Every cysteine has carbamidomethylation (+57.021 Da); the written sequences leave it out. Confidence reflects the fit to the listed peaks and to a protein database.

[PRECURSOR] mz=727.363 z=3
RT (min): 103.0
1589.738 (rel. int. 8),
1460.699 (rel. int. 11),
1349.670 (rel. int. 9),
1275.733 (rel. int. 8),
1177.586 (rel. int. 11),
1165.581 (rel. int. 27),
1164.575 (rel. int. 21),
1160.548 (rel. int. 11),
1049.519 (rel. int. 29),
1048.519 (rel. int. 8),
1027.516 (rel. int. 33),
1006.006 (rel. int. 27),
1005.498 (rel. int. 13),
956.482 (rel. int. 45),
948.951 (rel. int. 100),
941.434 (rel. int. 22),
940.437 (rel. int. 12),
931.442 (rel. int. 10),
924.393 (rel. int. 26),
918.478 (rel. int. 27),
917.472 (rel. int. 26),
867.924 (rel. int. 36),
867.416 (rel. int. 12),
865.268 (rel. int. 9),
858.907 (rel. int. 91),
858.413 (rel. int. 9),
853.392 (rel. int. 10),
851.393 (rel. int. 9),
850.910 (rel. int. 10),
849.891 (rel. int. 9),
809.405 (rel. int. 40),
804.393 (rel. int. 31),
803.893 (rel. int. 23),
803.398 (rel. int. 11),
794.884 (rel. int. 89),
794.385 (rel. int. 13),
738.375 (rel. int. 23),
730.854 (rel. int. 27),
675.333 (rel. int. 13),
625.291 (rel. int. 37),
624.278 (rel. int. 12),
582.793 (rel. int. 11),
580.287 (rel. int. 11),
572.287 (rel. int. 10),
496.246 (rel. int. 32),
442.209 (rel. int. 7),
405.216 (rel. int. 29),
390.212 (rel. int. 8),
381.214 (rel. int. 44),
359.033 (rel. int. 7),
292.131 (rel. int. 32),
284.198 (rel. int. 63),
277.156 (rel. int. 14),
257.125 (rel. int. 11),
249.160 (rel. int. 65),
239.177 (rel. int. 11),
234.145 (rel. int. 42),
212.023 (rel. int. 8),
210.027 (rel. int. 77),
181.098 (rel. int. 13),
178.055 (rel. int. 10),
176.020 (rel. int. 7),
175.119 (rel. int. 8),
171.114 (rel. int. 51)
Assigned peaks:
* 171.114 = b(2)
* 234.145 = y(2)
* 249.160 = int. IY-CO
* 257.125 = int. QQ
* 277.156 = int. IY
* 284.198 = b(3)
* 292.131 = int. YQ
* 381.214 = y(3)
* 405.216 = y(7)++
* 442.209 = int. QQQG
* 496.246 = y(4)
* 582.793 = y(10)++
* 625.291 = y(5)
* 675.333 = y(12)++
* 730.854 = y(13)-NH3++
* 738.375 = y(6)
* 794.385 = y(14)-H2O++
* 794.884 = y(14)-NH3++
* 803.398 = y(14)++
* 809.405 = y(7)
* 858.413 = y(15)-H2O++
* 858.907 = y(15)-NH3++
* 867.416 = y(15)++
* 940.437 = y(16)-NH3++
* 948.951 = y(16)++
* 956.482 = y(8)
* 1005.498 = y(17)++
* 1006.006 = y(17)++ isotope
* 1027.516 = y(9)
* 1164.575 = y(10)
* 1165.581 = y(10) isotope
* 1349.670 = y(12)
* 1460.699 = y(13)-NH3
Peptide call: GLIYQQQGQHAFAIEDFSK - medium; else GLIYQQQGQHAFALEDFSK - very low
Mass alone cannot separate the I and L versions.
Observed mass: 2179.067 Da

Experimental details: Proteins were cut into peptides with trypsin. These spectra were measured on Q Exactive.